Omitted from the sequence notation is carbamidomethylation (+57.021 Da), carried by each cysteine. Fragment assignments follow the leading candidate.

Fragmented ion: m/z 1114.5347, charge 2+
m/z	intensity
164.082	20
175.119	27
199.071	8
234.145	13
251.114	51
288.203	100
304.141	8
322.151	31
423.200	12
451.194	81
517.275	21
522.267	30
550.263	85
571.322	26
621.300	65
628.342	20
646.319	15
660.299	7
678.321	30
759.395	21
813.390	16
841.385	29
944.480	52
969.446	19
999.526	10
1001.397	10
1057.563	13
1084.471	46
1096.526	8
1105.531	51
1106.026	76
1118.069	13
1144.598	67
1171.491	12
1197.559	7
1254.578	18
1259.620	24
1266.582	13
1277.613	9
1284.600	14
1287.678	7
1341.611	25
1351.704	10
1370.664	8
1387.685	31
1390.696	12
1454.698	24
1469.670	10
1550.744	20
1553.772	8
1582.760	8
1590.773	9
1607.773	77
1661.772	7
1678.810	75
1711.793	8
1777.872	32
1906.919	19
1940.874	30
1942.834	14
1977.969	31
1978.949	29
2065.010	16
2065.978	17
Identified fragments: 175.119 y1 | 288.203 y2 | 517.275 y4 | 646.319 y5 | 759.395 y6 | 944.480 y8 | 1057.563 y9 | 1144.598 y10 | 1259.620 y11 | 1387.685 y12 | 1550.744 y13 | 1607.773 y14 | 1678.810 y15 | 1777.872 y16 | 1906.919 y17 | 1977.969 y18 | 164.082 b1 | 251.114 b2 | 322.151 b3 | 451.194 b4 | 550.263 b5 | 621.300 b6 | 678.321 b7 | 841.385 b8 | 969.446 b9 | 1084.471 b10 | 1171.491 b11 | 1284.600 b12 | 1341.611 b13 | 1469.670 b14 | 1582.760 b15 | 1711.793 b16 | 1940.874 b18 | 1370.664 y12-NH3 | 1661.772 y15-NH3 | 304.141 b3-H2O | 1266.582 b12-H2O | 423.200 a4 | 522.267 a5 | 813.390 a8 | 1105.531 parent-H2O^2 | 1106.026 parent-NH3^2
Peptide call: [+26.0157]-HSAEVAGYQDSIGQLENDLR
Chance of being right: 75%
Neutral mass: 2227.055 Da

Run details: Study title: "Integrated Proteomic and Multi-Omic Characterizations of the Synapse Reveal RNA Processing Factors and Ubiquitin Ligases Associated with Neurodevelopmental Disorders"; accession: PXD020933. The study's record names Homo sapiens and Mus musculus. The sample: strain: hiPSC-derived induced neurons; material: induced neurons; time: 3 weeks; extract: postsynaptic density fraction. The peptides come from proteins digested with trypsin. Setup: Q Exactive, HCD.